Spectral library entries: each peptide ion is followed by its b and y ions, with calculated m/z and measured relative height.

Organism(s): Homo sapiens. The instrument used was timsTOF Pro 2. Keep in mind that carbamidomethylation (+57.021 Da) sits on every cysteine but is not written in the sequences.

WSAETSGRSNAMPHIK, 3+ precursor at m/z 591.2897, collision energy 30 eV
260.197 : 45 y2; 274.119 : 57 b2
474.198 : 49 b4; 494.309 : 36 y4
527.285 : 11 y9 2+; 555.795 : 50 y10 2+
574.260 : 53 b11 2+; 599.311 : 57 y11 2+
639.780 : 54 b12 2+; 649.835 : 89 y12 2+
696.386 : 38 y6; 714.357 : 61 y13 2+
749.875 : 53 y14 2+; 793.391 : 100 y15 2+
810.429 : 41 y7; 875.401 : 23 b8

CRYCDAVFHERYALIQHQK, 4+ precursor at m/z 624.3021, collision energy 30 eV
378.134 : 80 b5 2+; 643.354 : 55 y10 2+
653.373 : 20 y5; 711.884 : 82 y11 2+
755.260 : 93 b5; 785.418 : 69 y12 2+
826.297 : 49 b6; 834.952 : 100 y13 2+
870.471 : 29 y14 2+; 921.414 : 68 b14 2+
925.365 : 58 b7; 1041.985 : 61 b16 2+
1072.434 : 15 b8

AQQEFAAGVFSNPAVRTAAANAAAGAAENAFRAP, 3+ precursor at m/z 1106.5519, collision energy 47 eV
328.162 : 88 b3; 343.209 : 48 y3
457.204 : 61 b4; 490.277 : 96 y4
561.314 : 55 y5; 604.273 : 64 b5
608.807 : 65 y13 2+; 675.310 : 75 b6
675.357 : 84 y6; 746.347 : 73 b7
803.368 : 69 b8; 804.400 : 41 y7
837.423 : 100 b16 2+; 875.437 : 43 y8
900.959 : 79 y19 2+; 902.437 : 72 b9
946.474 : 55 y9; 994.503 : 62 b20 2+
1003.496 : 77 y10; 1034.538 : 65 y22 2+
1049.505 : 63 b10; 1051.524 : 38 b21 2+
1074.533 : 50 y11; 1087.043 : 46 b22 2+
1091.559 : 67 y23 2+; 1122.561 : 36 b23 2+
1135.075 : 76 y24 2+; 1136.537 : 43 b11
1145.570 : 45 y12; 1158.080 : 82 b24 2+
1208.609 : 43 y25 2+; 1216.607 : 24 y13
1250.580 : 13 b12; 1257.628 : 91 b27 2+
1258.144 : 67 y26 2+; 1286.654 : 32 y27 2+
1330.650 : 37 y14; 1357.692 : 69 y29 2+
1431.226 : 48 y30 2+; 1566.274 : 33 b32 2+

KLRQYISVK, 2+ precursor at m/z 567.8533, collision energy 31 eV
246.181 : 98 y2; 333.213 : 92 y3
398.287 : 92 b3; 446.297 : 100 y4
689.409 : 73 b5; 802.493 : 30 b6
889.525 : 89 b7; 988.594 : 94 b8
1006.604 : 89 y8

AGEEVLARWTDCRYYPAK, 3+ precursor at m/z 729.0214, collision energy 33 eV
258.108 : 49 b3; 315.203 : 51 y3
387.151 : 40 b4; 478.266 : 24 y4
479.234 : 100 y7 2+; 641.329 : 59 y5
670.341 : 44 b7; 899.956 : 33 y14 2+
935.931 : 48 b15 2+; 964.478 : 33 y15 2+
1019.976 : 17 b17 2+; 1228.596 : 6 b11

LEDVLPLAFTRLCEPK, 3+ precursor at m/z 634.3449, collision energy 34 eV
243.134 : 22 b2; 244.166 : 23 y2
358.161 : 48 b3; 401.716 : 35 y6 2+
457.229 : 13 b4; 525.774 : 26 y8 2+
533.239 : 22 y4; 561.292 : 30 y9 2+
617.834 : 28 y10 2+; 666.361 : 100 y11 2+
667.366 : 29 b6; 722.903 : 30 y12 2+
772.437 : 31 y13 2+; 802.424 : 21 y6
829.950 : 68 y14 2+; 894.472 : 41 y15 2+
903.472 : 25 y7; 1050.540 : 14 y8
1121.577 : 22 y9; 1234.661 : 16 y10
1331.714 : 15 y11

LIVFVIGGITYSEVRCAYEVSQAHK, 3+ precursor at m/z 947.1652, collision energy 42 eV
326.244 : 66 b3; 473.312 : 49 b4
483.267 : 56 y4; 570.299 : 46 y5
572.381 : 56 b5; 912.592 : 17 b9
964.452 : 74 y16 2+; 1021.543 : 100 b18 2+
1049.505 : 44 y18 2+; 1078.016 : 86 y19 2+
1134.557 : 55 y20 2+; 1135.598 : 52 b20 2+
1179.114 : 45 b21 2+; 1184.092 : 54 y21 2+
1243.143 : 6 b22 2+; 1257.626 : 21 y22 2+
1307.160 : 40 y23 2+

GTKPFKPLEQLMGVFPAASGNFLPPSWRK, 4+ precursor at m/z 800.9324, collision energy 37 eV
378.724 : 51 b7 2+; 385.719 : 35 y6 2+
499.787 : 56 b9 2+; 531.293 : 47 b5
563.816 : 100 b10 2+; 601.327 : 30 y10 2+
620.358 : 69 b11 2+; 659.388 : 15 b6
673.378 : 24 y5; 714.389 : 27 b13 2+
763.924 : 38 b14 2+; 764.407 : 82 y14 2+
770.431 : 29 y6; 837.458 : 45 b15 2+
837.941 : 22 y15 2+; 869.524 : 32 b8
883.515 : 23 y7; 885.984 : 54 b16 2+
887.475 : 29 y16 2+; 915.986 : 22 y17 2+
921.503 : 43 b17 2+; 957.021 : 51 b18 2+
981.506 : 33 y18 2+; 998.567 : 17 b9
1000.537 : 25 b19 2+; 1029.048 : 39 b20 2+
1030.583 : 18 y8; 1038.048 : 61 y19 2+
1086.070 : 35 b21 2+; 1102.078 : 34 y20 2+
1126.625 : 23 b10; 1144.626 : 25 y9
1159.604 : 27 b22 2+; 1201.648 : 19 y10
1216.146 : 23 b23 2+; 1239.710 : 30 b11
1271.667 : 32 y23 2+; 1288.680 : 30 y11
1359.717 : 28 y12; 1526.840 : 13 b14
1673.908 : 24 b15

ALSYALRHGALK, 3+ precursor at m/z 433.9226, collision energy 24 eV
194.631 : 80 y4 2+; 260.197 : 29 y2
388.255 : 76 y4; 433.272 : 88 y8 2+
485.267 : 71 b9 2+; 525.314 : 65 y5
558.320 : 84 y10 2+; 614.862 : 100 y11 2+
681.415 : 37 y6; 794.500 : 63 y7
865.537 : 37 y8; 969.526 : 18 b9

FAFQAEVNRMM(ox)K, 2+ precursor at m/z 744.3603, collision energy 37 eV
366.181 : 100 b3; 494.240 : 74 b4
565.277 : 93 b5; 695.333 : 23 y5
793.388 : 43 b7; 794.401 : 67 y6
923.444 : 42 y7; 994.481 : 88 y8
1063.532 : 28 b9; 1122.539 : 63 y9
1269.608 : 44 y10; 1341.608 : 49 b11

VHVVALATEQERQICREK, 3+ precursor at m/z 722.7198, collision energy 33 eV
237.135 : 27 b2; 336.203 : 34 b3
435.271 : 36 b4; 495.269 : 43 y7 2+
506.309 : 48 b5; 619.393 : 28 b6
623.820 : 51 y9 2+; 690.430 : 36 b7
774.383 : 43 y12 2+; 830.925 : 51 y13 2+
866.444 : 35 y14 2+; 867.951 : 30 b15 2+
915.978 : 58 y15 2+; 920.520 : 38 b9
965.512 : 100 y16 2+

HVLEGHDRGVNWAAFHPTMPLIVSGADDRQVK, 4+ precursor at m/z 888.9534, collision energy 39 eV
479.261 : 54 b4; 536.283 : 40 b5
537.781 : 74 y10 2+; 607.805 : 29 b11 2+
645.368 : 58 y5; 699.391 : 54 y13 2+
700.845 : 74 b12 2+; 760.395 : 33 y6
771.882 : 54 b14 2+; 845.416 : 36 b15 2+
863.961 : 52 y16 2+; 888.453 : 100 y8
913.945 : 60 b16 2+; 932.491 : 48 y17 2+
975.485 : 45 y9; 1074.554 : 48 y10
1078.516 : 62 b19 2+; 1100.560 : 84 b10
1183.584 : 79 b21 2+; 1187.638 : 42 y11
1214.603 : 52 b11; 1289.660 : 24 b23 2+
1397.775 : 36 y13

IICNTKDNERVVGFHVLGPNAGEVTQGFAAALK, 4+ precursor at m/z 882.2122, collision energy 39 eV
331.234 : 69 y3; 402.271 : 5 y4
596.322 : 49 y12 2+; 602.297 : 36 b5
620.377 : 15 y6; 672.340 : 73 b11 2+
677.398 : 31 y7; 737.388 : 100 y15 2+
765.899 : 16 y16 2+; 805.457 : 50 y8
892.449 : 12 b15 2+; 906.504 : 52 y9
941.983 : 52 b16 2+; 998.525 : 32 b17 2+
1005.573 : 73 y10; 1027.036 : 88 b18 2+
1134.615 : 24 y11; 1168.102 : 50 b21 2+
1191.637 : 23 y12; 1196.613 : 69 b22 2+
1219.669 : 33 y24 2+; 1262.674 : 21 y13
1376.717 : 29 y14; 1473.770 : 10 y15
1530.791 : 10 y16